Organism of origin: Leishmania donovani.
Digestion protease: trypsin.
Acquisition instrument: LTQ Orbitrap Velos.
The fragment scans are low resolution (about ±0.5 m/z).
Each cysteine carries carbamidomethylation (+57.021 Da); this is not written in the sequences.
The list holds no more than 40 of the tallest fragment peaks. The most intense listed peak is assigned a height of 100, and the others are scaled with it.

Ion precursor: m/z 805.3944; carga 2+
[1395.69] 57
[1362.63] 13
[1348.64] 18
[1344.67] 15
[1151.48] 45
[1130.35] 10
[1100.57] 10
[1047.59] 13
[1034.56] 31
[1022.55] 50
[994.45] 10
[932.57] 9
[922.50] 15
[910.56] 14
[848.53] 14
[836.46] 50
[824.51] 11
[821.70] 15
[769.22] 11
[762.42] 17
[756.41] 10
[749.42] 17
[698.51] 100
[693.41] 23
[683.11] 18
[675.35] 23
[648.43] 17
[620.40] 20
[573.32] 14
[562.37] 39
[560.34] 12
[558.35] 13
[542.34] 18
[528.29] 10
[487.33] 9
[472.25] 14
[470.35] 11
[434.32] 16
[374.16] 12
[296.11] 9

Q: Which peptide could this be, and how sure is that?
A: TLPFEGESEWSVTK
Match probability: 99%
Not ruled out: none close

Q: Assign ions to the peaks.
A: 698.51 (y12^2), 1395.69 (y12), 836.46 (y7), 1022.55 (y9), 1151.48 (y10), 620.40 (y5), 749.42 (y6), 434.32 (y4), 1344.67 (b12-H2O), 1362.63 (b12), 560.34 (a5), 756.41 (b7-H2O)